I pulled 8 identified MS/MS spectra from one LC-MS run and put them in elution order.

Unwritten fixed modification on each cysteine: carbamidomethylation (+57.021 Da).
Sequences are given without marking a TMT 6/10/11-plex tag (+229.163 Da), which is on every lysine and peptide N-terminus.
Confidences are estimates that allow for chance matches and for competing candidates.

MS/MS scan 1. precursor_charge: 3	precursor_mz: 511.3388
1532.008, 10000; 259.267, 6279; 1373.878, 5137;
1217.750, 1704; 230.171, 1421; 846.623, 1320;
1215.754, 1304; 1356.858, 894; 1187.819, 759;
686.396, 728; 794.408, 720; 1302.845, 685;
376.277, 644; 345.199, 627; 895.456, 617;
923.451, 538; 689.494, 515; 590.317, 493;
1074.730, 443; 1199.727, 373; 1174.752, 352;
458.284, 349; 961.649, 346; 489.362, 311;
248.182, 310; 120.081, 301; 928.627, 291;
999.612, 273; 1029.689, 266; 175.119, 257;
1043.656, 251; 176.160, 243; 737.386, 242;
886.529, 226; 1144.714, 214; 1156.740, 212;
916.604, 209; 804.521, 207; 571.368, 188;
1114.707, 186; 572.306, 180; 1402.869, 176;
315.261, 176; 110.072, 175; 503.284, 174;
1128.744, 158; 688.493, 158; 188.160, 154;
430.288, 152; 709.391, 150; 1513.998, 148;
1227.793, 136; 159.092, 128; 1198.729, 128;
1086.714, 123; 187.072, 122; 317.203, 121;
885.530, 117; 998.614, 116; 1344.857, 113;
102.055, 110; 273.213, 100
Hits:
- DIIDKLK 0.90
Ions assigned: intact tag = 230.171 | a1 = 317.203 | b1 = 345.199 | y1 = 376.277 | a2 = 430.288 | b2 = 458.284 | y2 = 489.362 | b3 = 571.368 | b4 = 686.396 | y3 = 846.623 | y4 = 961.649 | b5 = 1043.656 | y5 = 1074.730 | a6 = 1128.744 | b6 = 1156.740 | y6 = 1187.819 | precursor = 1532.008

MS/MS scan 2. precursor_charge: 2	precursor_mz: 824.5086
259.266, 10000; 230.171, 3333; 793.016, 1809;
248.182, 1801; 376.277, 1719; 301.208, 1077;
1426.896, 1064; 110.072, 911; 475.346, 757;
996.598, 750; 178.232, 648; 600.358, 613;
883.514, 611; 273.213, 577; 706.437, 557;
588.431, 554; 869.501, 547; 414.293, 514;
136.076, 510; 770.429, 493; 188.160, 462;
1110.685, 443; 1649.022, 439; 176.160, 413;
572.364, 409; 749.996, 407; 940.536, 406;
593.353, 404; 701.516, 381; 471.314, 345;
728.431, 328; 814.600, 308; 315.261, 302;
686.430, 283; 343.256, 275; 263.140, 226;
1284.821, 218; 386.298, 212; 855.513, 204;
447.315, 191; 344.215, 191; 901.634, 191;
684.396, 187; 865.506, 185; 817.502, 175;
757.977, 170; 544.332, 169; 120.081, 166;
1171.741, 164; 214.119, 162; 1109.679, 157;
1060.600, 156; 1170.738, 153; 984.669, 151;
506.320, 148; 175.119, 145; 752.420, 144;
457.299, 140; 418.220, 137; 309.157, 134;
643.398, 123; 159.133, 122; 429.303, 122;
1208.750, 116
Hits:
- ALGEM[Oxidation]SLLIVK 0.99
Ions assigned: intact tag = 230.171 | a1 = 273.213 | b1 = 301.208 | y1 = 376.277 | a2 = 386.298 | b2 = 414.293 | b3 = 471.314 | y2 = 475.346 | a4 = 572.364 | y3 = 588.431 | b4 = 600.358 | y4 = 701.516 | b6-CH4SO = 770.429 | y5 = 814.600 | b7-CH4SO = 883.514 | y6 = 901.634 | y7-CH4SO = 984.669 | b8-CH4SO = 996.598 | b8 = 1060.600 | b9-CH4SO = 1109.679 | y9-CH4SO = 1170.738 | y9-CH4SO iso1 = 1171.741 | b10-CH4SO = 1208.750

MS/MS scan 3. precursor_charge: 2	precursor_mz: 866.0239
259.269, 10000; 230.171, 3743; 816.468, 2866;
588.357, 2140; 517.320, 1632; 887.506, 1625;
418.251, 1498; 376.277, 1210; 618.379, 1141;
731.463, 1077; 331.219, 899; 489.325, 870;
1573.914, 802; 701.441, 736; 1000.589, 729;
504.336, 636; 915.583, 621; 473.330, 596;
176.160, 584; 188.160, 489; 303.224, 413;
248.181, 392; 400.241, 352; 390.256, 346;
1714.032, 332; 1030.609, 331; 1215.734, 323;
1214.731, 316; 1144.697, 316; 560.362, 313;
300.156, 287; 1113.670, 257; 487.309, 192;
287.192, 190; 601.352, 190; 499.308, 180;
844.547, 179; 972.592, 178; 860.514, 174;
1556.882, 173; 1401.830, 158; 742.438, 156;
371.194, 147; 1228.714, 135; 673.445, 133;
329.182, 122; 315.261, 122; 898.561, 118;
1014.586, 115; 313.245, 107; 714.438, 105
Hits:
- TSVAIDAILNQK 0.99
Ions assigned: intact tag = 230.171 | internal AID = 300.156 | a1 = 303.224 | b1 = 331.219 | internal AIDA = 371.194 | y1 = 376.277 | a2 = 390.256 | b2-H2O = 400.241 | b2 = 418.251 | y2-NH3 = 487.309 | a3 = 489.325 | b3-H2O = 499.308 | y2 = 504.336 | b3 = 517.320 | a4 = 560.362 | b4 = 588.357 | y3-NH3 = 601.352 | y3 = 618.379 | a5 = 673.445 | b5 = 701.441 | y4-NH3 = 714.438 | y4 = 731.463 | b6 = 816.468 | y5 = 844.547 | b7 = 887.506 | y6-NH3 = 898.561 | y6 = 915.583 | a8 = 972.592 | b8 = 1000.589 | y7 = 1030.609 | b9 = 1113.670 | y9 = 1214.731 | y9 iso1 = 1215.734

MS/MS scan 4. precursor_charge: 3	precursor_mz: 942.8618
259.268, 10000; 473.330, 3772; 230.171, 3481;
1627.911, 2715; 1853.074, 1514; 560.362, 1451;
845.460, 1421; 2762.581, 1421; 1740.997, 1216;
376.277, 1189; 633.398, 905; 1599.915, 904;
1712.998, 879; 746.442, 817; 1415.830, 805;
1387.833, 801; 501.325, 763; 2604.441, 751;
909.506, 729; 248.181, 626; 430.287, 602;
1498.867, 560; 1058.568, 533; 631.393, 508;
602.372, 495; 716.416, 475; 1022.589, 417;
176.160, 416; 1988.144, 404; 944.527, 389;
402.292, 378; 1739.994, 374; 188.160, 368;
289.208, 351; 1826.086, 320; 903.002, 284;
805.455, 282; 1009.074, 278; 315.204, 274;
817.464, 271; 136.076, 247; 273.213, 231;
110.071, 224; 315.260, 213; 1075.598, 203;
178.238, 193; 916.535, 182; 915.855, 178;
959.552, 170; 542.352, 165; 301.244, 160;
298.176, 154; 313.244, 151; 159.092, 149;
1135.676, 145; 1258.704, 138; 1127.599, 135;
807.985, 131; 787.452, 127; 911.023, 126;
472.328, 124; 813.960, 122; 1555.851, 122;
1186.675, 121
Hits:
- SLATNEVNKM[Oxidation]EILYWSPK 0.99
Ions assigned: imm(Y) = 136.076 | imm(W) = 159.092 | intact tag = 230.171 | a1 = 289.208 | y1 = 376.277 | a2 = 402.292 | b2 = 430.287 | y2 = 473.330 | b3 = 501.325 | y3-H2O = 542.352 | y3 = 560.362 | b4 = 602.372 | b5 = 716.416 | y4 = 746.442 | a6 = 817.464 | b6 = 845.460 | b12²⁺ = 903.002 | y5 = 909.506 | a7 = 916.535 | b7 = 944.527 | y6 = 1022.589 | b8 = 1058.568 | y7 = 1135.676 | a9 = 1387.833 | b9 = 1415.830 | b10-CH4SO = 1498.867 | b11-CH4SO = 1627.911 | b12-CH4SO = 1740.997

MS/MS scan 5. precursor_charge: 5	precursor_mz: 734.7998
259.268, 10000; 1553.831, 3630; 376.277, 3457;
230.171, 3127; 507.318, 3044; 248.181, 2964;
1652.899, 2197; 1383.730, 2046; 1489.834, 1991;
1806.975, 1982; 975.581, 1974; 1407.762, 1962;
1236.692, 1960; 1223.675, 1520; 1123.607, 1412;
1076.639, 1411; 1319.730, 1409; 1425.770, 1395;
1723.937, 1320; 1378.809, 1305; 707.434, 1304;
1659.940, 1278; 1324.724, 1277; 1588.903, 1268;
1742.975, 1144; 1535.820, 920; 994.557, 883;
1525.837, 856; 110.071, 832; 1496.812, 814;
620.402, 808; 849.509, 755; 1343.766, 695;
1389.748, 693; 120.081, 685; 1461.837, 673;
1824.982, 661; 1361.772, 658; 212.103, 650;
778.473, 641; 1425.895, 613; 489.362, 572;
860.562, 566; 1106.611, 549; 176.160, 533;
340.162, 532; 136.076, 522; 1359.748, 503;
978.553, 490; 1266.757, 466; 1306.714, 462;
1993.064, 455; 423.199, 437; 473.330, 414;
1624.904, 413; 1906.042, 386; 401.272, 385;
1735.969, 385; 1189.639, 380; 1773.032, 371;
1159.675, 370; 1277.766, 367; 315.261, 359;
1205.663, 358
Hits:
- SSVKDTM[Oxidation]TTQVATVSPNQTIQEAASLMK 0.99
Ions assigned: internal PN = 212.103 | intact tag = 230.171 | internal PNQ = 340.162 | y1 = 376.277 | y2 = 507.318 | y3 = 620.402 | y4 = 707.434 | y5 = 778.473 | y6 = 849.509 | b4 = 860.562 | y7 = 978.553 | b6 = 1076.639 | y8 = 1106.611 | b7-CH4SO = 1159.675 | b7-H2O = 1205.663 | b7 = 1223.675 | b8-H2O = 1306.714 | b8 = 1324.724 | b9-CH4SO = 1361.772 | b9-H2O = 1407.762 | b9 = 1425.770 | b10-CH4SO = 1489.834 | a10 = 1525.837 | b10-H2O = 1535.820 | b10 = 1553.831 | b11-CH4SO = 1588.903 | a11 = 1624.904 | b11 = 1652.899 | b12-CH4SO = 1659.940 | b12 = 1723.937 | b13-H2O = 1806.975 | b13 = 1824.982 | b14-H2O = 1906.042 | b15-H2O = 1993.064

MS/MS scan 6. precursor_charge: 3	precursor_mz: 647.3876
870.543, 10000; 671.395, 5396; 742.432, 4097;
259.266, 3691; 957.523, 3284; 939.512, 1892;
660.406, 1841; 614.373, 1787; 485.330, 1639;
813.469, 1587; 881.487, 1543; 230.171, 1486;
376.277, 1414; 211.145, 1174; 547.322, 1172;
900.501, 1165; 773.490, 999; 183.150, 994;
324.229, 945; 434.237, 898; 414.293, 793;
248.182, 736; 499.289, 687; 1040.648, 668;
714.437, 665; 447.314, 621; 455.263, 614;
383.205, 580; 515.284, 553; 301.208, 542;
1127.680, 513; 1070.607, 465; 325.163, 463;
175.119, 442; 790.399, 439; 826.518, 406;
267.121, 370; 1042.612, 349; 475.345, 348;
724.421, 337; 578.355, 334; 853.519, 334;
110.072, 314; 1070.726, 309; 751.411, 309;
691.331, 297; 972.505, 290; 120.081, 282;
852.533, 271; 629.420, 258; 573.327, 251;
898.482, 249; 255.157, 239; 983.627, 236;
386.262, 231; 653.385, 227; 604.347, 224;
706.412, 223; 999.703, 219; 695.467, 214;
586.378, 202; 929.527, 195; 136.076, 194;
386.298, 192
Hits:
- AIAEGAASGIPLLIGTTR 0.90
Ions assigned: y1 = 175.119 | internal IP-CO = 183.150 | internal IP = 211.145 | intact tag = 230.171 | b1 = 301.208 | internal IPL = 324.229 | a2 = 386.298 | b2 = 414.293 | y4 = 434.237 | b3 = 485.330 | y5 = 547.322 | a4 = 586.378 | b4 = 614.373 | b5-H2O = 653.385 | y6 = 660.406 | b5 = 671.395 | a6 = 714.437 | b6-H2O = 724.421 | b6 = 742.432 | y7 = 773.490 | b7 = 813.469 | y8-H2O = 852.533 | y8-NH3 = 853.519 | y8 = 870.543 | b8 = 900.501 | a9 = 929.527 | b9-H2O = 939.512 | b9 = 957.523 | y9 = 983.627 | y10 = 1040.648 | a10 = 1042.612 | b10 = 1070.607 | y11 = 1127.680

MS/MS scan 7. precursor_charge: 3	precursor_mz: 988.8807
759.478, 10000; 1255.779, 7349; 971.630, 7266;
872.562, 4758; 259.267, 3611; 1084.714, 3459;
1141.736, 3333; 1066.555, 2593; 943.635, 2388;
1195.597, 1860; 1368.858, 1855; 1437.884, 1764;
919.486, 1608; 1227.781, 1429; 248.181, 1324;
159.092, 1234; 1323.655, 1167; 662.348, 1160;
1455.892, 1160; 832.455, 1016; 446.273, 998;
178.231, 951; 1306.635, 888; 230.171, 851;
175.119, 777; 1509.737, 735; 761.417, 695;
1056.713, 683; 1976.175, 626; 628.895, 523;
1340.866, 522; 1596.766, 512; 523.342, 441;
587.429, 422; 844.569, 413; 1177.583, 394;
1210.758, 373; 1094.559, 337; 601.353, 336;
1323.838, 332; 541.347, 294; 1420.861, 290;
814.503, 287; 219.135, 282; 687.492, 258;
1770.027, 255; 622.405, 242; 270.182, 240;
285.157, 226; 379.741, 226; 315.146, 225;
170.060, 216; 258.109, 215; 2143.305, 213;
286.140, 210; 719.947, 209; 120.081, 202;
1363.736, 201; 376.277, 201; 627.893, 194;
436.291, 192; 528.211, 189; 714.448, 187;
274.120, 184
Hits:
- KGDIVIGNLSWQEFSAVSESALR 0.99
Ions assigned: imm(F) = 120.081 | imm(W) = 159.092 | y1 = 175.119 | intact tag = 230.171 | internal QE = 258.109 | internal VIG = 270.182 | internal SW = 274.120 | internal IGN = 285.157 | internal GDI = 286.140 | internal WQ = 315.146 | y4 = 446.273 | b1 = 587.429 | y6 = 662.348 | b3 = 759.478 | y7 = 761.417 | y8 = 832.455 | a4 = 844.569 | b4 = 872.562 | y9 = 919.486 | a5 = 943.635 | b5 = 971.630 | a6 = 1056.713 | y10 = 1066.555 | b6 = 1084.714 | b7 = 1141.736 | y11-H2O = 1177.583 | y11 = 1195.597 | a8 = 1227.781 | b8 = 1255.779 | y12-NH3 = 1306.635 | y12 = 1323.655 | a9 = 1340.866 | b9 = 1368.858 | b10-H2O = 1437.884 | b10 = 1455.892 | y13 = 1509.737 | y14 = 1596.766 | b12 = 1770.027

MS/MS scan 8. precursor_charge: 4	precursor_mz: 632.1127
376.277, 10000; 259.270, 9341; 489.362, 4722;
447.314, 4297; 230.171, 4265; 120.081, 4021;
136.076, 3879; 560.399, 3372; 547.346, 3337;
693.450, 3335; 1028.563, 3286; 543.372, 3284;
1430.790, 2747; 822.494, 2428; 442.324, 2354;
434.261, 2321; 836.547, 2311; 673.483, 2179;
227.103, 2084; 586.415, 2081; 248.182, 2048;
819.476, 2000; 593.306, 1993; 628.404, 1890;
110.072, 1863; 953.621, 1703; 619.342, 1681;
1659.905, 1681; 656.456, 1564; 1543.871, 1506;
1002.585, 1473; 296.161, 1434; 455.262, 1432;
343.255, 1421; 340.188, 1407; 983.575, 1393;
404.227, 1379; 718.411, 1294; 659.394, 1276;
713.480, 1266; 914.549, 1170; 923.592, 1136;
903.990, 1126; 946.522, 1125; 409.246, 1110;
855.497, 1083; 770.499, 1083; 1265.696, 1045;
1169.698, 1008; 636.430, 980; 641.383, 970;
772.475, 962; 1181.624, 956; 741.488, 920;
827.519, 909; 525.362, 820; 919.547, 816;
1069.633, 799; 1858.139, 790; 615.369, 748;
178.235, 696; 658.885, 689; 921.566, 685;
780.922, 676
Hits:
- IVTIGGGSSYTPELVEGFIK 0.99
Ions assigned: imm(F) = 120.081 | imm(Y) = 136.076 | intact tag = 230.171 | internal PEL = 340.188 | b1 = 343.255 | y1 = 376.277 | b2 = 442.324 | y2 = 489.362 | b3-H2O = 525.362 | b3 = 543.372 | y3 = 636.430 | b4 = 656.456 | y4 = 693.450 | b5 = 713.480 | b6 = 770.499 | y5 = 822.494 | b7 = 827.519 | b8 = 914.549 | y6 = 921.566 | b9-H2O = 983.575 | b11 = 1265.696

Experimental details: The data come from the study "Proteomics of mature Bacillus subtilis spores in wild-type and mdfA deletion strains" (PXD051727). The sample comes from Bacillus subtilis PY79. The sample: strain: PY79; material: mature spores; extract: high pH reversed-phase peptide fraction; fraction: 6. Proteolysis: trypsin. MS instrument: Orbitrap Fusion.